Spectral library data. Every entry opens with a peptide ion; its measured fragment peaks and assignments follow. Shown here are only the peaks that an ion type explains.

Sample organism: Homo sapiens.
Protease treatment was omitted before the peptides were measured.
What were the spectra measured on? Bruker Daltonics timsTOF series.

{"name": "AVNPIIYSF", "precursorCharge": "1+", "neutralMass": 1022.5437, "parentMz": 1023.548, "peak_list": [[253.116,9,"y2"],[285.151,55,"b3"],[324.224,24,"int PII"],[325.180,34,"int NPI"],[365.180,12,"b4-NH3"],[382.201,37,"b4"],[438.267,28,"int NPII"],[467.291,81,"a5"],[477.261,8,"int IIYS"],[478.259,19,"b5-NH3"],[487.288,28,"int PIIY"],[495.288,100,"b5"],[574.318,35,"int PIIYS"],[580.381,24,"a6"],[591.342,28,"b6-NH3"],[608.370,84,"b6"],[721.391,12,"y6-H2O"],[739.398,70,"y6"],[754.410,21,"b7-NH3"],[771.434,47,"b7"],[830.468,23,"a8"],[853.434,15,"y7"],[858.459,36,"b8"]]}
Reliability: 0.99